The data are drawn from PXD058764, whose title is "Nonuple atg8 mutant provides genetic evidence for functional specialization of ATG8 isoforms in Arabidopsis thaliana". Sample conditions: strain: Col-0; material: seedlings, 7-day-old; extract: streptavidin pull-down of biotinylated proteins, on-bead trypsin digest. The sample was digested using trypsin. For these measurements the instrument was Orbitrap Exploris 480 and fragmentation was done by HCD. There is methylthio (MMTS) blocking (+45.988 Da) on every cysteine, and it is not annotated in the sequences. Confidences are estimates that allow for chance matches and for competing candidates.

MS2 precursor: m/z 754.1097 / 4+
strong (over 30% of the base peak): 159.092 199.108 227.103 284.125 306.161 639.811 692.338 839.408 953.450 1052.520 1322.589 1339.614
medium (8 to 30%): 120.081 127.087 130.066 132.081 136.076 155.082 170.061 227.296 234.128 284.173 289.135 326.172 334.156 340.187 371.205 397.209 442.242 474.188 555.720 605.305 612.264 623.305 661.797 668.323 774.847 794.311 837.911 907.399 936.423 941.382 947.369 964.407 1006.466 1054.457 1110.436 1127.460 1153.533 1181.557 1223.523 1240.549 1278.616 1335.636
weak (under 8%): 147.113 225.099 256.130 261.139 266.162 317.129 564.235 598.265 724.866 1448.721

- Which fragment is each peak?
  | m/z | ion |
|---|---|
| 227.103 | int PE |
| 159.092 | immonium W |
| 953.450 | y8 |
| 692.338 | y6 |
| 839.408 | y7 |
| 199.108 | int PE-CO |
| 1339.614 | b10 |
| 1052.520 | y9 |
| 284.125 | int GPE |
| 1322.589 | b10-NH3 |
| 306.161 | a2 |
| 639.811 | y11 2+ |
| 120.081 | immonium F |
| 837.911 | y15 2+ |
| 605.305 | y5 |
| 136.076 | immonium Y |
| 340.187 | int PEL |
| 397.209 | int PELG |
| 1278.616 | y11 |
| 1335.636 | y12 |
| 371.205 | y3 |
| 284.173 | y2 |
| 155.082 | int GP |
| 1223.523 | b9-NH3 |
| 442.242 | y4 |
| 623.305 | int PELGPE |
| 1240.549 | b9 |
| 668.323 | y12 2+ |
| 326.172 | int VPE |
| 936.423 | y8-NH3 |
| 555.720 | b8-NH3 2+ |
| 661.797 | b10-NH3 2+ |
| 1110.436 | b8-NH3 |
| 1181.557 | y10 |
| 127.087 | int GP-CO |
| 1127.460 | b8 |
| 612.264 | b9-NH3 2+ |
| 947.369 | b7-NH3 |
| 334.156 | b2 |
| 474.188 | b7-NH3 2+ |
| 774.847 | b12-NH3 2+ |
| 724.866 | y13 2+ |
| 1448.721 | y13 |
| 564.235 | b8 2+ |
| 147.113 | y1 |
| 225.099 | int SH |
| 266.162 | y2-H2O |

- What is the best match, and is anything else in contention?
  #1 WFDTNYHYIVPELGPEVNFSYASHK (99%)

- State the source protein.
  5-methyltetrahydropteroyltriglutamate--homocysteine methyltransferase 1 (MS1, O50008), residues 112 to 136; it is shared, with other genes numbering 1.

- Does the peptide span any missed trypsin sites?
  There are none.

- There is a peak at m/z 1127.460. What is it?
  m/z 1127.460 is due to b8, that is, the first 8 residues (WFDTNYHY), charge 1+.